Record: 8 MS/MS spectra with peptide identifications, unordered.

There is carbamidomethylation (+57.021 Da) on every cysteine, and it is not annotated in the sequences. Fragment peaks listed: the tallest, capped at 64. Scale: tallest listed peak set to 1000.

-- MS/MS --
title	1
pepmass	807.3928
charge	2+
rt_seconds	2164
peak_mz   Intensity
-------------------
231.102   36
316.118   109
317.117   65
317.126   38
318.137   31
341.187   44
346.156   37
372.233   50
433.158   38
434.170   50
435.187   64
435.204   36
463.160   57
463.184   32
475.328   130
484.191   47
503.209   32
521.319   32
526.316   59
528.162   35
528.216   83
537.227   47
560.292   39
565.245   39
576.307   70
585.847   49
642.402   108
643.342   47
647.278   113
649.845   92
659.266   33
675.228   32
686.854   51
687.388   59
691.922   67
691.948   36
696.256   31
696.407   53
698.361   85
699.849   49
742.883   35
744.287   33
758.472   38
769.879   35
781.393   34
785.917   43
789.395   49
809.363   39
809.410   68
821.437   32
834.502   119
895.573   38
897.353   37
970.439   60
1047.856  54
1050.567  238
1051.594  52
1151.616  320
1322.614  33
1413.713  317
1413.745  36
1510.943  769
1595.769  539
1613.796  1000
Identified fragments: b3 316.118 | int TTD 318.137 | b4 463.184 | y4 475.328 | y10^2+ 576.307 | b6-H2O 647.278 | y11^2+ 649.845 | y12-H2O^2+ 698.361 | y13^2+ 742.883 | y9 1050.567 | y10 1151.616 | y12 1413.713 | precursor 1613.796
Candidate sequences: {"EADFTTDDMILSKK": "high"}
Modified residues: none
Chemical formula: C69H112N16O26S
Calculated monoisotopic mass: 1612.7654 Da
Intensity explained: 41%
Bond coverage: 6 of 13
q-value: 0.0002

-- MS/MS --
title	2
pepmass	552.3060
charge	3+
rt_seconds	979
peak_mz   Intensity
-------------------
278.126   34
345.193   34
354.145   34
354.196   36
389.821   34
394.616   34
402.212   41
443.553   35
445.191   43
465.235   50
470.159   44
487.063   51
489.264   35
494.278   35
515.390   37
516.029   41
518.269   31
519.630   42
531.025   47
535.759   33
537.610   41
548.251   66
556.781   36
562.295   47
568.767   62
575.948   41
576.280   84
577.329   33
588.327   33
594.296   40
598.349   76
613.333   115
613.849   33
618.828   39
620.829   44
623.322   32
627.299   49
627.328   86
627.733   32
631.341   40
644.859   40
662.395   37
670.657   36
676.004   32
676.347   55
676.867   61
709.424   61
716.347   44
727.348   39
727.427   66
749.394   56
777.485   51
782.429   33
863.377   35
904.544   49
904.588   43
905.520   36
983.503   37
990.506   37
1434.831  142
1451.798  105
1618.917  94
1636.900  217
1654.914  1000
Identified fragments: y12^2+ 598.349 | b12^2+ 627.328 | y13^2+ 662.395 | b13^2+ 676.867 | b14 1451.798
Candidate sequences: {"TTEKYKGGSSTLVVGK": "high"}
Modified residues: none
Chemical formula: C72H123N19O25
Calculated monoisotopic mass: 1653.8938 Da
Intensity explained: 9%
Bond coverage: 5 of 15
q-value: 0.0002
Protein match: Protein EXORDIUM-like 2 (EXL2, Q9FE06)
Protein positions: 90-105

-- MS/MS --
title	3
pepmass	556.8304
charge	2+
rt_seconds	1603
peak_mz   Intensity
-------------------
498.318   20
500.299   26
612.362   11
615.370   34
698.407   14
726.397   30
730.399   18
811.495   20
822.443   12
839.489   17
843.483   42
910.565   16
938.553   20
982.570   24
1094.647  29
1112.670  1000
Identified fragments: b4 498.318 | y8^2+ 500.299 | b5 612.362 | y5 615.370 | a6 698.407 | b6 726.397 | y6 730.399 | a7 811.495 | b7 839.489 | y7 843.483 | a8 910.565 | b8 938.553 | y8-NH3 982.570 | precursor 1112.670
Candidate sequences: {"IRLDNNIVR": "high"}
Modified residues: none
Chemical formula: C47H85N17O14
Calculated monoisotopic mass: 1111.6462 Da
Intensity explained: 97%
Bond coverage: 8 of 8
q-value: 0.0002

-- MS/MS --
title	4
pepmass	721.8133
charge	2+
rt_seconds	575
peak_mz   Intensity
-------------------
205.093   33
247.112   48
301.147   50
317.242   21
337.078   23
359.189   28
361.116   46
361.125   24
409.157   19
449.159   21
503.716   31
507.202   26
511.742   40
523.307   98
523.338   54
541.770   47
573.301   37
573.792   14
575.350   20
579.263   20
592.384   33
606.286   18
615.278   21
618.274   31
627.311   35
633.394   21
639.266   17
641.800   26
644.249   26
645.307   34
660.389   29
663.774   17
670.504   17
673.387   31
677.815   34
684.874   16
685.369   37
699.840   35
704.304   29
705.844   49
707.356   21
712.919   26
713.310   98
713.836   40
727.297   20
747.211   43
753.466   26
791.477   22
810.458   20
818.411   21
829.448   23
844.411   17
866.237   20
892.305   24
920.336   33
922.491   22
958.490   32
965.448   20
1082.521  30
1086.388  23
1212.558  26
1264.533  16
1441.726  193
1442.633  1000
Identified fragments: b3 361.125 | y4 523.307 | y10^2+ 606.286 | y11^2+ 641.800 | precursor-NH3^2+ 713.310 | b6-NH3 747.211 | b8 920.336 | y8 922.491 | y9 1082.521 | precursor 1442.633
Candidate sequences: {"CAECNEGVYGKR": "high"}
Modified residues: only the fixed ones
Chemical formula: C57H91N19O21S2
Calculated monoisotopic mass: 1441.6078 Da
Intensity explained: 45%
Bond coverage: 5 of 11
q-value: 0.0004

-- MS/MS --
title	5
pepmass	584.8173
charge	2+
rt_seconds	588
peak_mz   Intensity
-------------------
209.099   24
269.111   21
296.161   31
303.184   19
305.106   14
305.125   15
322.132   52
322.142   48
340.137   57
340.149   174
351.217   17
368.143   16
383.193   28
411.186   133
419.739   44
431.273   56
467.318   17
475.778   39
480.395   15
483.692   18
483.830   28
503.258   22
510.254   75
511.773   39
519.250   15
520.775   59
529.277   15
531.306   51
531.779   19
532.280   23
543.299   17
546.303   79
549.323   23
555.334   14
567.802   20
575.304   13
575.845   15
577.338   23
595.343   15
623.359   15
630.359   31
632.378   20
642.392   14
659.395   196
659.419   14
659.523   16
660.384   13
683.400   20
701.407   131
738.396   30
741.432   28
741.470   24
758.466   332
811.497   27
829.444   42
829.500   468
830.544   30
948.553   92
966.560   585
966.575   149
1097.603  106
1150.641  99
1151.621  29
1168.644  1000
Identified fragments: int MH 269.111 | b3-H2O 322.132 | b3 340.149 | a4 383.193 | b4 411.186 | y3 431.273 | b9-NH3^2+ 503.258 | b5 510.254 | b9^2+ 511.773 | y4-NH3 529.277 | y4 546.303 | y5 659.395 | y6-NH3 741.432 | y6 758.466 | y7-H2O 811.497 | y7 829.500 | y8-H2O 948.553 | y8 966.560 | y9 1097.603 | precursor 1168.644
Candidate sequences: {"AMHAVIDRQK": "very high"}
Modified residues: none
Chemical formula: C49H85N17O14S
Calculated monoisotopic mass: 1167.6183 Da
Intensity explained: 72%
Bond coverage: 8 of 9
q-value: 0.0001
Protein match: Ribulose bisphosphate carboxylase large chain (rbcL, O03042)
Protein positions: 296-305

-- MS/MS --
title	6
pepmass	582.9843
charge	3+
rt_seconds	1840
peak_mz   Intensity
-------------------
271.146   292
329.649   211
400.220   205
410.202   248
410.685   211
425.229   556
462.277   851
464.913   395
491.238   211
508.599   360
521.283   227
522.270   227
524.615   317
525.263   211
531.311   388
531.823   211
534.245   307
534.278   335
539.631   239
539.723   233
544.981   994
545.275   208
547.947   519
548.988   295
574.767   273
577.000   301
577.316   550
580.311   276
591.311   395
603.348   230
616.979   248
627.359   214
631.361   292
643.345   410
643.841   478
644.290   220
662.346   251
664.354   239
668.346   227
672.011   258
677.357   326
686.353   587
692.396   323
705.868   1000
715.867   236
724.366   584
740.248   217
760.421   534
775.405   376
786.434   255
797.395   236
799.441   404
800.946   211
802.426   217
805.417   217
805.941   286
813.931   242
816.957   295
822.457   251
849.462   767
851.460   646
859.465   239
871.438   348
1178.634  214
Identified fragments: b7^2+ 400.220 | y8^2+ 425.229 | y4 462.277 | y10^2+ 531.311 | precursor-NH3^3+ 577.316 | y11-NH3^2+ 580.311 | b12^2+ 643.345 | b6-H2O 668.346 | b6 686.353 | y14^2+ 760.421 | y7-NH3 775.405 | b7 799.441 | y15^2+ 816.957 | y8 849.462
Candidate sequences: {"NLTNKDLVGKSDPFAK": "high"}
Modified residues: none
Chemical formula: C77H127N21O25
Calculated monoisotopic mass: 1745.9312 Da
Intensity explained: 29%
Bond coverage: 6 of 15
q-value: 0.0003

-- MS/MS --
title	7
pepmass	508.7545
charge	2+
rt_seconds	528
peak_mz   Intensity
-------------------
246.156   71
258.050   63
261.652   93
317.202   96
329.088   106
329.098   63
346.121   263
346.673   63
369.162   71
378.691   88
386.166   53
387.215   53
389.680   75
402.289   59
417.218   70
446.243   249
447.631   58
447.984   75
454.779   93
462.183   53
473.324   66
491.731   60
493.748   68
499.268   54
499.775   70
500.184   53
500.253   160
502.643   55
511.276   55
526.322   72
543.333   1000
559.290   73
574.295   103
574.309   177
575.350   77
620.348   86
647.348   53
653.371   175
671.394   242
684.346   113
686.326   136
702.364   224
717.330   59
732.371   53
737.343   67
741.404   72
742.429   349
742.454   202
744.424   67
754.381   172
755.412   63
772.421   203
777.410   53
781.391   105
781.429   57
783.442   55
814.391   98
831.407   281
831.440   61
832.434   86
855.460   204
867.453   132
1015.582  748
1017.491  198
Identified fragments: b2-NH3 258.050 | b3-NH3 329.088 | b3 346.121 | y5 543.333 | y6-H2O 653.371 | y6 671.394 | y7 742.429
Candidate sequences: {"CNAQPATVR": "high"}
Modified residues: only the fixed ones
Chemical formula: C40H69N15O14S
Calculated monoisotopic mass: 1015.4869 Da
Intensity explained: 26%
Bond coverage: 3 of 8
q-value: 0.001
Protein match: Zinc finger protein CONSTANS-LIKE 9 (COL9, Q9SSE5)
Protein positions: 51-59

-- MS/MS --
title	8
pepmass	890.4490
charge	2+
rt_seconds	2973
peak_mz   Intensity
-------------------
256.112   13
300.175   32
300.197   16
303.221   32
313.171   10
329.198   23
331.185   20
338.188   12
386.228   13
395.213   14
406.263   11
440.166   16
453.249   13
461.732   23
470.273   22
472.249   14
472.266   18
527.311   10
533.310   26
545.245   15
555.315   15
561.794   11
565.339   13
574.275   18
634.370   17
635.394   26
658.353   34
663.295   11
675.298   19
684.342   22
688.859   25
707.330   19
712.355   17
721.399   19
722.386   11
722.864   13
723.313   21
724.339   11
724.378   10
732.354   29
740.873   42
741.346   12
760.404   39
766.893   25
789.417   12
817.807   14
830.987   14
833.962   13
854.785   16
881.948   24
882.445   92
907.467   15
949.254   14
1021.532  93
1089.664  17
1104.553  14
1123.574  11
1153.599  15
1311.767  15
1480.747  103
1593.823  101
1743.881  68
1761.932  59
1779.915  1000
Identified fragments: b2 300.175 | y2 303.221 | a3 329.198 | y4 533.310 | b5 545.245 | y9^2+ 561.794 | y5 634.370 | b6 658.353 | y12^2+ 712.355 | y6 721.399 | y13-NH3^2+ 732.354 | y13^2+ 740.873 | precursor-NH3^2+ 881.948 | y7 907.467 | y8 1021.532 | y9-H2O 1104.553 | y13 1480.747 | y14 1593.823 | precursor 1779.915
Candidate sequences: {"WLGGMLTNWSTTEKR": "high"}
Modified residues: none
Chemical formula: C79H122N22O23S
Calculated monoisotopic mass: 1778.8774 Da
Intensity explained: 65%
Bond coverage: 11 of 14
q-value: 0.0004
Protein match: Small ribosomal subunit protein uS2c (rps2, P56797)
Protein positions: 100-114

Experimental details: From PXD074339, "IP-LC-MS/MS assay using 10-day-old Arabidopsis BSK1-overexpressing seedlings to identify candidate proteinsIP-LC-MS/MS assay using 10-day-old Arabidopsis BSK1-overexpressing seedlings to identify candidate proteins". Sample origin: Arabidopsis thaliana. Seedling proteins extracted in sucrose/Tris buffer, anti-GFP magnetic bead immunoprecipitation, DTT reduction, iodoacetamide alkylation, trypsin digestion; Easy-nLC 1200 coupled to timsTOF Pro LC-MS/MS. Sample details: material: seedlings; time: 10 days; extract: anti-GFP immunoprecipitation. Peptides were generated by digestion with trypsin. The measurements used timsTOF Pro as the mass spectrometer and CID for fragmentation.